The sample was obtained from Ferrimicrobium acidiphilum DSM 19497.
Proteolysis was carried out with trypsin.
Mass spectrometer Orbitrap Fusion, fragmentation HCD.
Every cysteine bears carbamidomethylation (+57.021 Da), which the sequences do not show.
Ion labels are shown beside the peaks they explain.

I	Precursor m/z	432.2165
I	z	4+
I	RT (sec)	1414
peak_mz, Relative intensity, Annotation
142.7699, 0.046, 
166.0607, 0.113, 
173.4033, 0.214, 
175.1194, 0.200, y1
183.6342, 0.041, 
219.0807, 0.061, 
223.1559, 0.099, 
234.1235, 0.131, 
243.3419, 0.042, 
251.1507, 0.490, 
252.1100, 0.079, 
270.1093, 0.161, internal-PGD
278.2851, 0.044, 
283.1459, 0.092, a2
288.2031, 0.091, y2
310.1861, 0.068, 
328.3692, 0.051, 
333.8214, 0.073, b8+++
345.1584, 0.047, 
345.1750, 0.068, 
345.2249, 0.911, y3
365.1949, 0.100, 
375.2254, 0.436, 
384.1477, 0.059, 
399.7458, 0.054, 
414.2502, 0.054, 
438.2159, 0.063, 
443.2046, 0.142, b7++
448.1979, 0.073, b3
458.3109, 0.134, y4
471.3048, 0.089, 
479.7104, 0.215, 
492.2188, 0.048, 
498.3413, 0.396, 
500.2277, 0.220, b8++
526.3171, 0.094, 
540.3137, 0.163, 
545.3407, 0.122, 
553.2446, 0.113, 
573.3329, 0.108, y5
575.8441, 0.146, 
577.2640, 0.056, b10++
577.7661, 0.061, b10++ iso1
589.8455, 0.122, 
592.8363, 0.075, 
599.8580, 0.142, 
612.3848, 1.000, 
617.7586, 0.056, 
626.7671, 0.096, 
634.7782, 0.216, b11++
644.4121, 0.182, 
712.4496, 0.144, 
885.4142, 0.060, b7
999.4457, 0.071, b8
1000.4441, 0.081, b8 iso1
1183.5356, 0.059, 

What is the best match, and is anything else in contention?
YFHNSVHNPGDIGIR
Match confidence: almost certain
Alternative assignments: none close

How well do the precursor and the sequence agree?
Theory gives m/z 432.2169; the error is then -0.8 ppm.

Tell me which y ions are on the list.
y1, y2, y3, y4 and y5.

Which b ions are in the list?
b3, b7, b8, b10 and b11.